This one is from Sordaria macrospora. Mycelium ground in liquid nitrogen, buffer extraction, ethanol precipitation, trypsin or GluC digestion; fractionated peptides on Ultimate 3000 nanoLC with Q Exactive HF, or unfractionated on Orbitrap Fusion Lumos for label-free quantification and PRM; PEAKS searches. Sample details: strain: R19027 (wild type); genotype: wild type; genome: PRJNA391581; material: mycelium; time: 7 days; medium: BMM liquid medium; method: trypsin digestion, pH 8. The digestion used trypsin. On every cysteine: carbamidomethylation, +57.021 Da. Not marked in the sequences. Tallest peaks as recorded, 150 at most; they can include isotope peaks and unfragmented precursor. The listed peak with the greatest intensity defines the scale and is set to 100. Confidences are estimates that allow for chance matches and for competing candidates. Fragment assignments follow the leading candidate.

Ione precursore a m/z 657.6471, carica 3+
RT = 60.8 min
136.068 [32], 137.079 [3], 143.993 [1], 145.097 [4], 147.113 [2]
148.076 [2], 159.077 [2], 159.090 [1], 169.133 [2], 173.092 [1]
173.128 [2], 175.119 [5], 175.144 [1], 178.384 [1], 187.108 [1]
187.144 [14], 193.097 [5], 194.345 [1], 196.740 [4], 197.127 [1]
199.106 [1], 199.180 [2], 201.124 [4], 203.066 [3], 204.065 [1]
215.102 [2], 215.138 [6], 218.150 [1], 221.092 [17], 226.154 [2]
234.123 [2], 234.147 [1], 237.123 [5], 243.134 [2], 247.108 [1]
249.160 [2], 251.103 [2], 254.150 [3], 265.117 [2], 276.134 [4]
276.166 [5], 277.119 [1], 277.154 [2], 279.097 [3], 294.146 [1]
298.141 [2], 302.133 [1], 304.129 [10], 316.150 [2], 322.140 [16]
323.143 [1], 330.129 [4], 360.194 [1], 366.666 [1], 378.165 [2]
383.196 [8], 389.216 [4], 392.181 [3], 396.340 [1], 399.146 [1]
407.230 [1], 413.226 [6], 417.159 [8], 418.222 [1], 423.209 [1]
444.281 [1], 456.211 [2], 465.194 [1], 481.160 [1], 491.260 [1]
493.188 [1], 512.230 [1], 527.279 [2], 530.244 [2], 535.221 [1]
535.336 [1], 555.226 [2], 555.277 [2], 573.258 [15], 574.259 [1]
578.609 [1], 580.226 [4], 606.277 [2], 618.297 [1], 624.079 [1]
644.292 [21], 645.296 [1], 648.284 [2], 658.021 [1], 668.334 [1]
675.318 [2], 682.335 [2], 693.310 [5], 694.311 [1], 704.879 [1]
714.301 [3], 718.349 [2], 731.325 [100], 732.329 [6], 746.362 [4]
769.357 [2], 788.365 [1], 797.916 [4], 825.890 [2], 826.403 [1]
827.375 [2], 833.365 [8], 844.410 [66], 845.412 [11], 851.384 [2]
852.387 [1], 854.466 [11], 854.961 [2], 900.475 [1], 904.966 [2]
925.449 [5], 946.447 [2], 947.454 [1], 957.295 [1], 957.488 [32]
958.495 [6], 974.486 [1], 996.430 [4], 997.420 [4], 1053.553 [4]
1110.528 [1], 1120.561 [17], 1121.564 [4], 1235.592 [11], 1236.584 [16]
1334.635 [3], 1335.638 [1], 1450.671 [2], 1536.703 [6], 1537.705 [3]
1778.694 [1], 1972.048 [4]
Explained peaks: 175.119 (y_1), 276.166 (y_2), 413.226 (y_3), 573.258 (y_4), 644.292 (y_5), 731.325 (y_6), 844.410 (y_7), 957.488 (y_8), 1120.561 (y_9), 1235.592 (y_10), 618.297 (y_10^2), 1334.635 (y_11), 1536.703 (y_13), 221.092 (b_2), 322.140 (b_3), 851.384 (b_8), 714.301 (y_6-NH3), 826.403 (y_7-H2O), 827.375 (y_7-NH3), 304.129 (b_3-H2O), 718.349 (b_7-H2O), 833.365 (b_8-H2O), 996.430 (b_9-H2O), 193.097 (a_2), 294.146 (a_3), 159.077 (int. GT), 173.128 (int. LS-CO), 187.108 (int. DV-CO), 187.144 (int. TL-CO), 197.127 (int. TL-H2O), 201.124 (int. LS), 203.066 (int. SD), 215.102 (int. DV), 215.138 (int. TL), 249.160 (int. YL-CO), 251.103 (int. DY-CO), 277.154 (int. YL), 279.097 (int. DY), 298.141 (int. LSD-H2O), 302.133 (int. SDV), 316.150 (int. LSD), 330.129 (int. DVD), 378.165 (int. VDY), 392.181 (int. DYL), 399.146 (int. CHT), 417.159 (int. SDVD), 323.143 (b_3+i), 574.259 (y_4+i), 645.296 (y_5+i), 732.329 (y_6+i), 845.412 (y_7+i), 852.387 (b_8+i), 958.495 (y_8+i), 1121.564 (y_9+i), 1335.638 (y_11+i), 1537.705 (y_13+i)
Possible identities: {"YGTLSDVDYLISACHTR": "99%"}
PTMs: only the fixed ones | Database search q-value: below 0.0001 | Protein match: Alpha-glucosidase (SMACR_03080, A0A8S8ZNW3) | Location: 86-102 | Protein's organism: Sordaria macrospora | Measured neutral mass: 1969.919 Da | Order not fixed by the main ion series: Y1-G2, S5-D6